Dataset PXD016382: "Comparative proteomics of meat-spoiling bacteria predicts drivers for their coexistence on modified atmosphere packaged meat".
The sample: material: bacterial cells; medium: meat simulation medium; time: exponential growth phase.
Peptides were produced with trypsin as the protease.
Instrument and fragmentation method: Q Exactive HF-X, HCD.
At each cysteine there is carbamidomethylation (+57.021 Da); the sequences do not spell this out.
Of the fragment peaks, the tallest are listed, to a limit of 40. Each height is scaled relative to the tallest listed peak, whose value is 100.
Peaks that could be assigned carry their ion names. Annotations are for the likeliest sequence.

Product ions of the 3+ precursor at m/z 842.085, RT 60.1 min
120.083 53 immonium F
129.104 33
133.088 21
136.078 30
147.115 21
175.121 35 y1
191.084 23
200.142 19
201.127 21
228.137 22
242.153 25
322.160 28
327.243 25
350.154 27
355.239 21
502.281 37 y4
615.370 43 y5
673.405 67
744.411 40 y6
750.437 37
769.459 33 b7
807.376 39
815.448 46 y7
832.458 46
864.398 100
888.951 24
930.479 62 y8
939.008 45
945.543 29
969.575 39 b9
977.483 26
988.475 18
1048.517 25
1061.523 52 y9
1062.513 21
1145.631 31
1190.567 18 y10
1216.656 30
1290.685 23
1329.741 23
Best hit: KEIIDGITVFGCEMDAELNNVR at M+1, probability 0.90
Mods: only the fixed ones
Formula: C107H175N29O37S2
Intensity explained: 34%
Observed mass: 2523.233 Da (M+1 peak)
Probable second peptide in the scan: LAGILAAELGEDVTLAK [z=2] - 147.115: y1 | 242.153: b3 | 355.239: b4 | 832.458: y8 | 945.543: y9 | 1145.631: y11 | 1216.656: y12 | 1329.741: y13